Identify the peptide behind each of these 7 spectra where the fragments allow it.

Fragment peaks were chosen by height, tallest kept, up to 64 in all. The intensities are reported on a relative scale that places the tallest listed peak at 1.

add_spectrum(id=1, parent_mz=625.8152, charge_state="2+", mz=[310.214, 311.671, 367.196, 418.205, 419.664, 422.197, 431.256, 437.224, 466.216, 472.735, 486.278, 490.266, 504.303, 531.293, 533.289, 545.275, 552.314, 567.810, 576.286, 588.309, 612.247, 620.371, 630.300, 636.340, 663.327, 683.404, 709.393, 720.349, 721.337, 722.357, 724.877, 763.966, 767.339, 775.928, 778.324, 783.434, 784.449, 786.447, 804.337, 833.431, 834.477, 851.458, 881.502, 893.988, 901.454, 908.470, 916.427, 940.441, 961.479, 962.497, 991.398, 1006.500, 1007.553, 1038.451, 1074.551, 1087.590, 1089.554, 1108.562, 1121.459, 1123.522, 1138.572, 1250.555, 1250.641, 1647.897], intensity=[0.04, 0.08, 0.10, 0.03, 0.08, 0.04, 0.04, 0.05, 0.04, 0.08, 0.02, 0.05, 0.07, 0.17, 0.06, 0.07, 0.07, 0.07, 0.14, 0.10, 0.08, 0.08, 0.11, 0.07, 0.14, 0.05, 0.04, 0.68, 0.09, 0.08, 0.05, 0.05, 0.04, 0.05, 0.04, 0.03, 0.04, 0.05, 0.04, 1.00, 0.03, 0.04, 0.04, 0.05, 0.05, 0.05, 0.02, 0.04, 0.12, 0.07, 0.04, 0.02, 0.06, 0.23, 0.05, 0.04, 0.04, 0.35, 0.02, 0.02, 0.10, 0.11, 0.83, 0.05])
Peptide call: unidentified

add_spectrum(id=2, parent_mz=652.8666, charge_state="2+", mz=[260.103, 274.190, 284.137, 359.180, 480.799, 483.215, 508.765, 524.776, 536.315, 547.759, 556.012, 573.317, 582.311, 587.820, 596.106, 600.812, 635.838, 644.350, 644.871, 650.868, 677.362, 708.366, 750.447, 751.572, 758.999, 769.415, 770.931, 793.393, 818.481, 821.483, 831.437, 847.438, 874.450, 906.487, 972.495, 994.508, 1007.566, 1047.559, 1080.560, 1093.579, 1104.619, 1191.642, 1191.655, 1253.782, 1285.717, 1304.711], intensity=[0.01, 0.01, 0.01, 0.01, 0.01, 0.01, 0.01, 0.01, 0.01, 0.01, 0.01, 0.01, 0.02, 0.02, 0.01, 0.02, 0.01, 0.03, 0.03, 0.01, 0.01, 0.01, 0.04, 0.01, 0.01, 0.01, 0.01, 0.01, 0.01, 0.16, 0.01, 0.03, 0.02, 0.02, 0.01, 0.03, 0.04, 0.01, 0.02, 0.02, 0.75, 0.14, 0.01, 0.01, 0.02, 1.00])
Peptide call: ISPWAK[hydroxyisobutyryl]YVVR
Confidence in the match: 0.90
PTMs: hydroxyisobutyrylation on K6; Monoisotopic mass: 1303.7289 Da
What each peak is: 274.190 y2 +VR | 536.315 y4 +YV | 750.447 y5 +K[hydroxyisobutyryl] | 821.483 y6 +A | 1007.566 y7 +W | 1104.619 y8 +P | 1191.655 y9 +S | 769.415 b6 | 587.820 y9-NH3++ | 644.350 p-NH3++ | 831.437 internal PWAK[hydroxyisobutyryl]YV

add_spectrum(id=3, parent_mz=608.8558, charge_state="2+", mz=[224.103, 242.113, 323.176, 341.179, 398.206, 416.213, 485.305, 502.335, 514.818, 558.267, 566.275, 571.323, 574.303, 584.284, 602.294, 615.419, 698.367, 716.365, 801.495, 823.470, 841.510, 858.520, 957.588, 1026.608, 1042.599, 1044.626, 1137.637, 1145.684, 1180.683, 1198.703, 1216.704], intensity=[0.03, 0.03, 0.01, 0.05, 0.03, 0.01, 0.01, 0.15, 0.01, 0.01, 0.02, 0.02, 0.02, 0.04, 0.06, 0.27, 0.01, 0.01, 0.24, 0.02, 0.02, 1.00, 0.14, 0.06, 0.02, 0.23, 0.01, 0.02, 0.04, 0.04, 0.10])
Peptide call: ATSVGWLK[hydroxyisobutyryl]LR
Confidence in the match: 0.90
PTMs: hydroxyisobutyrylation on K8; Monoisotopic mass: 1215.6976 Da; Species: Mus musculus
What each peak is: 502.335 y3 +K[hydroxyisobutyryl]LR | 615.419 y4 +L | 801.495 y5 +W | 858.520 y6 +G | 957.588 y7 +V | 1044.626 y8 +S | 1145.684 y9 +T | 416.213 b5 | 602.294 b6 +W | 1042.599 b9 +LK[hydroxyisobutyryl]L | 485.305 y3-NH3 | 1026.608 y8-H2O | 242.113 b3-H2O | 341.179 b4-H2O | 398.206 b5-H2O | 584.284 b6-H2O | 574.303 a6 | 1216.704 p | 571.323 internal GWLK[hydroxyisobutyryl]

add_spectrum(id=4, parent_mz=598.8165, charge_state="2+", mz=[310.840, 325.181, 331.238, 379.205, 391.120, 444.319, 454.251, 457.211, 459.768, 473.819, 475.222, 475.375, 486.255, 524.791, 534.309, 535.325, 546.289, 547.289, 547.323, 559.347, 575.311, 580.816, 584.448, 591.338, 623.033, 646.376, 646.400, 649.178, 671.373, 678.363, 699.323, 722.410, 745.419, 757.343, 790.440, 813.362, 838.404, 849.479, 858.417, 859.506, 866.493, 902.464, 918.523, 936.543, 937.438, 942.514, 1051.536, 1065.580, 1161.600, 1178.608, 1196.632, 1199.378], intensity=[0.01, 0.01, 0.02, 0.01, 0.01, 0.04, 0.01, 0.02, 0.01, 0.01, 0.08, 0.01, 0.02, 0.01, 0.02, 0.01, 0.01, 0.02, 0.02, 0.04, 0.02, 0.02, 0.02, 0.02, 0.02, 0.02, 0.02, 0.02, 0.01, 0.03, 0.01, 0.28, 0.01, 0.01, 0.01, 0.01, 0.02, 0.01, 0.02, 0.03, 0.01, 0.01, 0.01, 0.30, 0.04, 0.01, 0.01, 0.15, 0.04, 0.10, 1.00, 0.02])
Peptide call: MEK[hydroxyisobutyryl]YDLAIK
Confidence in the match: 0.90
PTMs: hydroxyisobutyrylation on K3; Monoisotopic mass: 1195.6159 Da; Species: Mus musculus
What each peak is: 331.238 y3 +AIK | 444.319 y4 +L | 559.347 y5 +D | 722.410 y6 +Y | 936.543 y7 +K[hydroxyisobutyryl] | 1065.580 y8 +E | 475.222 b3 +MEK[hydroxyisobutyryl] | 937.438 b7 | 459.768 y7-H2O++ | 457.211 b3-H2O | 1196.632 p

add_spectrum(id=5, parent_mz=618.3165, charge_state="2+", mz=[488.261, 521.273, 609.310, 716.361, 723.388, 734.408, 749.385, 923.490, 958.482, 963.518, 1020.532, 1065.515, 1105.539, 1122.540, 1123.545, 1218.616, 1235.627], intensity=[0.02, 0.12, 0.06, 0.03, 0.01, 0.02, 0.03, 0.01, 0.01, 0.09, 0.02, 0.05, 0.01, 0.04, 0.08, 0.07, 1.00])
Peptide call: LGSDEK[hydroxyisobutyryl]EIMK
Confidence in the match: 0.35
What each peak is: 734.408 y5 | 1065.515 y8 +SDE | 1122.540 y9 +G | 958.482 b8 | 609.310 p-H2O++ | 1235.627 p

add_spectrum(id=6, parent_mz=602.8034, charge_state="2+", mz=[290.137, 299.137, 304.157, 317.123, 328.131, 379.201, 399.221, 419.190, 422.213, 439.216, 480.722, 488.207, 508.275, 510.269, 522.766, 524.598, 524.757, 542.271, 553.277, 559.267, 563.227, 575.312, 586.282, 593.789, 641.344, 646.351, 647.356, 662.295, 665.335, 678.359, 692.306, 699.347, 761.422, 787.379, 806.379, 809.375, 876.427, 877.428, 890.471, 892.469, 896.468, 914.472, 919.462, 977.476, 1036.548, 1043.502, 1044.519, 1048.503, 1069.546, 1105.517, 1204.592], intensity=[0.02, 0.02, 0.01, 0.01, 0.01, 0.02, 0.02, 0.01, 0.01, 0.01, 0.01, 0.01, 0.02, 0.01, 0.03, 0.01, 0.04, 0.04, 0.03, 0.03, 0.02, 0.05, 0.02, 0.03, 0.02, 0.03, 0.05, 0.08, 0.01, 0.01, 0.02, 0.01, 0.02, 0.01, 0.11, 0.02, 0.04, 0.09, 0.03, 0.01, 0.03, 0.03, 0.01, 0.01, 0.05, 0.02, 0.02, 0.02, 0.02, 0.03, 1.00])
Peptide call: VGELC[Carbamidomethyl]AGK[hydroxyisobutyryl]ER
Confidence in the match: 0.90
PTMs: carbamidomethylation on C5 and hydroxyisobutyrylation on K8; Monoisotopic mass: 1203.5918 Da; Species: Mus musculus
What each peak is: 304.157 y2 +ER | 575.312 y4 +GK[hydroxyisobutyryl] | 646.351 y5 +A | 806.379 y6 +C[Carbamidomethyl] | 919.462 y7 +L | 1048.503 y8 +E | 524.757 y8++ | 1105.517 y9 +G | 399.221 b4 | 593.789 p-H2O++ | 1204.592 p

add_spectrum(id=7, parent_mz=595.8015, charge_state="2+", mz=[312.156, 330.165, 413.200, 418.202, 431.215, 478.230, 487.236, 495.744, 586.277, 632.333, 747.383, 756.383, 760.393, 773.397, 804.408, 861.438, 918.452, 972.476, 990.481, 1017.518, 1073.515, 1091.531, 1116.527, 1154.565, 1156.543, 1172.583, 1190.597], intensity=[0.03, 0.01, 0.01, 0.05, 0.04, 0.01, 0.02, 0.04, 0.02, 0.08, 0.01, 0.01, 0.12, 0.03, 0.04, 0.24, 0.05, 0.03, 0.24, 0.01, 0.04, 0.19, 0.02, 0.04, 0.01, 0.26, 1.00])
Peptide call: VTETQK[hydroxyisobutyryl]NER
Confidence in the match: 0.90
PTMs: hydroxyisobutyrylation on K6; Monoisotopic mass: 1189.5939 Da; Species: Mus musculus
What each peak is: 418.202 y3 +NER | 632.333 y4 +K[hydroxyisobutyryl] | 760.393 y5 +Q | 861.438 y6 +T | 990.481 y7 +E | 495.744 y7++ | 1091.531 y8 +T | 330.165 b3 +VTE | 431.215 b4 +T | 773.397 b6 +QK[hydroxyisobutyryl] | 972.476 y7-H2O | 487.236 y7-NH3++ | 1073.515 y8-H2O | 312.156 b3-H2O | 413.200 b4-H2O | 1190.597 p | 586.277 internal QK[hydroxyisobutyryl]NE

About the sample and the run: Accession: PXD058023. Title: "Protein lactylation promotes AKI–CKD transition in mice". The analysed material came from Mus musculus. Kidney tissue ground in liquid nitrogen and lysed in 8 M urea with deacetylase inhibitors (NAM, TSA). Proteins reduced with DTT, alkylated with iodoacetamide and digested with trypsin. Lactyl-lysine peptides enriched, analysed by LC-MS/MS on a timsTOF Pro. Digest: trypsin. MS/MS acquired on timsTOF Pro. Charge deconvolution was applied to those fragments whose charge was readable.